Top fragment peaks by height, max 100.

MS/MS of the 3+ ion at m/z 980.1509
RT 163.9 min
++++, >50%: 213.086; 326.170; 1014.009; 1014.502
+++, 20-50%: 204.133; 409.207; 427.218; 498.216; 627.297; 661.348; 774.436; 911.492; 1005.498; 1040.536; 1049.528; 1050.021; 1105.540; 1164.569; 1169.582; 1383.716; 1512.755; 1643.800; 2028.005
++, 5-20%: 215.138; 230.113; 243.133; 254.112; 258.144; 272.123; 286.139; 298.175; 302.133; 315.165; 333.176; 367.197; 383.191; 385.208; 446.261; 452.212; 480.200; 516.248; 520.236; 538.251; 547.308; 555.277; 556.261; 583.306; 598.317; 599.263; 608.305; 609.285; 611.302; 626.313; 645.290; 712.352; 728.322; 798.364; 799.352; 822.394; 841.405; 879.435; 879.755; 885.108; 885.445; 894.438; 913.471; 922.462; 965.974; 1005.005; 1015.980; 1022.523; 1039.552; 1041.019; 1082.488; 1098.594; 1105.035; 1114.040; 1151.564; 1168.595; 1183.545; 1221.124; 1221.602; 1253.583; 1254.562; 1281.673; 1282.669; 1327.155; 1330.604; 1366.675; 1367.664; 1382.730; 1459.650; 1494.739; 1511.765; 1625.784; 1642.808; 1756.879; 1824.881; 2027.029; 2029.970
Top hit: GDIPDLTQAPSSLMETLEQ(deam)HLNTLEGK
Confidence: highly likely, 95%
Alternative assignments: none found
Theoretical neutral mass: 2937.4277 Da
Mass error: +1.1 ppm
Explained intensity: 66%
Backbone bonds with an ion: 23 of 26
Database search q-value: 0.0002
Labelled peaks: 204.133 [y2]; 213.086 [internal PD]; 215.138 [internal LT]; 230.113 [internal TQ]; 243.133 [internal LE]; 254.112 [internal PSS-H2O]; 258.144 [a3]; 272.123 [internal PSS]; 286.139 [b3]; 315.165 [y3-H2O]; 326.170 [internal DIP]; 333.176 [y3]; 383.191 [b4]; 385.208 [internal PSSL]; 427.218 [internal PDLT]; 446.261 [y4]; 480.200 [b5-H2O]; 498.216 [b5]; 516.248 [internal PSSLM]; 547.308 [y5]; 555.277 [internal PDLTQ]; 583.306 [a6]; 611.302 [b6]; 626.313 [internal PDLTQA]; 645.290 [internal PSSLME]; 661.348 [y6]; 712.352 [b7]; 774.436 [y7]; 822.394 [y14 2+]; 885.108 [y24 3+]; 885.445 [y24 3+ M+1]; 911.492 [y8]; 922.462 [y16 2+]; 965.974 [y17 2+]; 1005.498 [y18-H2O 2+]; 1014.502 [y18 2+]; 1022.523 [y9-H2O]; 1040.536 [y9]; 1041.019 [y19-H2O 2+]; 1050.021 [y19 2+]; 1105.035 [y20-H2O 2+]; 1105.540 [y20-NH3 2+]; 1114.040 [y20 2+]; 1151.564 [y10-H2O]; 1164.569 [y21 2+]; 1169.582 [y10]; 1221.124 [y22 2+]; 1282.669 [y11]; 1327.155 [y24 2+]; 1366.675 [y12-NH3]; 1383.716 [y12]; 1494.739 [y13-H2O]; 1512.755 [y13]; 1625.784 [y14-H2O]; 1643.800 [y14]; 1756.879 [y15]; 2028.005 [y18]

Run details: Biological source: Mus musculus. Sample details: genotype: wild type. The proteins had been digested by trypsin. MS instrument: Q Exactive Plus | fragmentation: HCD.